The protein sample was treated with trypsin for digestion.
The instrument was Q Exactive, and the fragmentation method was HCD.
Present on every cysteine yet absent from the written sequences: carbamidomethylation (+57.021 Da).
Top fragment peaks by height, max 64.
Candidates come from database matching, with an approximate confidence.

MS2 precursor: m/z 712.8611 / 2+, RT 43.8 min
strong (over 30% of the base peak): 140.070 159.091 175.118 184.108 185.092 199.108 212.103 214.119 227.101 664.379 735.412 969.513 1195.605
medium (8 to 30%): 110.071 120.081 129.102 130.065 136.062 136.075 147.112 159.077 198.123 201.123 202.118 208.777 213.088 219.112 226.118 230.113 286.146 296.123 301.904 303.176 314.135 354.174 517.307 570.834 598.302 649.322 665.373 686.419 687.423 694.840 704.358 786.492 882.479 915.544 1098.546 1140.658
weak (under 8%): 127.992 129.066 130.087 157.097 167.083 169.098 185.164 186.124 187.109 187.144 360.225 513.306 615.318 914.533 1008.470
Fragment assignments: 175.12 is y1 +R; 303.18 is y2 +Q; 517.31 is y4 +TL; 664.38 is y5 +F; 735.41 is y6 +A; 882.48 is y7 +F; 969.51 is y8 +S; 1098.55 is y9 +E; 1195.61 is y10 +P; 598.30 is y10++; 230.11 is b2 +QT; 212.10 is b2-H2O; 213.09 is b2-NH3; 202.12 is a2; 199.11 is internal TP; 219.11 is internal FA; 227.10 is internal PE; 296.12 is internal PES-H2O; 314.14 is internal PES; 120.08 is imm. F
What it could be: {"QTPESFAFTLQR": 0.99}
Modifications: none
Calculated monoisotopic mass: 1423.7096 Da
Bonds covered: 9 of 11
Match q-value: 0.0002
Neutral mass: 1423.708 Da